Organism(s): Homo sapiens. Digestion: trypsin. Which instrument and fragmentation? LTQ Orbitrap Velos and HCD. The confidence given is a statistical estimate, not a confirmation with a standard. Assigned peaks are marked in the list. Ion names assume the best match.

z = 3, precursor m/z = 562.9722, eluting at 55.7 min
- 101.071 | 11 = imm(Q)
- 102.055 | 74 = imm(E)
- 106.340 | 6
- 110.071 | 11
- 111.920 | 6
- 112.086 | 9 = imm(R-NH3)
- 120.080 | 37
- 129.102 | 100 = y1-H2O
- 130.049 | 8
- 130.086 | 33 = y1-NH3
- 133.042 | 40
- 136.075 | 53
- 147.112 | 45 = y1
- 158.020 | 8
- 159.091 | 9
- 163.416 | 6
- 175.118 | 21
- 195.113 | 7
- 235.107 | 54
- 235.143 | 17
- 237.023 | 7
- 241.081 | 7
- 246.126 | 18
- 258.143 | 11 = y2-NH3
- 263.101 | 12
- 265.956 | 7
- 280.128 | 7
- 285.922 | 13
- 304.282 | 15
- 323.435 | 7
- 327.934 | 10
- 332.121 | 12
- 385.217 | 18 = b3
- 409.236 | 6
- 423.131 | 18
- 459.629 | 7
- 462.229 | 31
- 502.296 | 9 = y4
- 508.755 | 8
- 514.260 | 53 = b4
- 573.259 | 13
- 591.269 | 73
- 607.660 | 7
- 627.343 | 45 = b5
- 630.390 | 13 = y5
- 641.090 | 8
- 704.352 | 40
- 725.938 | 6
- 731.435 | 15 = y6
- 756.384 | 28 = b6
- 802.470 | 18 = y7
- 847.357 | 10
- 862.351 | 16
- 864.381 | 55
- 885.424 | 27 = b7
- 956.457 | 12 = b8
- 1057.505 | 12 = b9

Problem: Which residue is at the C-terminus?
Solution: K, lysine.

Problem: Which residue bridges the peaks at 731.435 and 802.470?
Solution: The spacing of 71.035 matches alanine (A), whose residue mass is 71.037.

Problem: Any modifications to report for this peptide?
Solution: No, nothing to report.

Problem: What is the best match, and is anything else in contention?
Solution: RLDELEEATKNLQK 0.99

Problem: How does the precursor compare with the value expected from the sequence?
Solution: The m/z calculates to 562.9722, so the error is 0.0 ppm.

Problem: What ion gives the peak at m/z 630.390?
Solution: m/z 630.390 is assigned as y5, that is, the last 5 residues (KNLQK), charge 1+.